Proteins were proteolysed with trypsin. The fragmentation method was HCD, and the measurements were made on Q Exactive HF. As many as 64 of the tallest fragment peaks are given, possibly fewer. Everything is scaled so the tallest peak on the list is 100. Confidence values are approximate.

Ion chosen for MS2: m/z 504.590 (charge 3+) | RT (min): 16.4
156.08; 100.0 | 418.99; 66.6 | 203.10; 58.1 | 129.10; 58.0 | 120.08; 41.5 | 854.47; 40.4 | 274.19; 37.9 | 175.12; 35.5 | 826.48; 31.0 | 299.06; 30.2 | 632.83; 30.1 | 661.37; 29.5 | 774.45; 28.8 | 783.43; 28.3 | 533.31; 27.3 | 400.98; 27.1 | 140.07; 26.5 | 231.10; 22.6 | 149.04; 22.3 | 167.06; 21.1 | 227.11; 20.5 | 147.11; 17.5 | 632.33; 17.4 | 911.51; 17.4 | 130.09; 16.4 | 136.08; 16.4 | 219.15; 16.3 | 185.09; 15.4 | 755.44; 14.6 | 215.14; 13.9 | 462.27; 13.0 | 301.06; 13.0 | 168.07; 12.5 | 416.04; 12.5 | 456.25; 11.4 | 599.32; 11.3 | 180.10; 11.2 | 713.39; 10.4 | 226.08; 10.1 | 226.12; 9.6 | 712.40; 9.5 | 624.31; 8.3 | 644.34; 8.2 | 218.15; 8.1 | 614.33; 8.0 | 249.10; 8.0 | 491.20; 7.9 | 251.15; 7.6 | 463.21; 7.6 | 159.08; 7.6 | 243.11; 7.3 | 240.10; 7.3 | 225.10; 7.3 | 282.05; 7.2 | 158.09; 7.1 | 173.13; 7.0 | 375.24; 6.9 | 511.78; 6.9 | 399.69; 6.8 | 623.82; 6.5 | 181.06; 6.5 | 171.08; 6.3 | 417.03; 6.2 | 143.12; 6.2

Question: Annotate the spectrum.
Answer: {"a2": 203.10, "y1": 175.12, "y11-NH3^2": 632.83, "y6": 661.37, "y7": 774.45, "y5": 533.31, "b2": 231.10, "y11-H2O^2": 632.33, "y8": 911.51, "y4": 462.27, "y8^2": 456.25, "y6-NH3": 644.34, "y1-NH3": 158.09, "y3": 375.24, "y9-NH3^2": 511.78}

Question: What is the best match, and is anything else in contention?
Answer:
1) TEQNQHLQASLSR | almost certain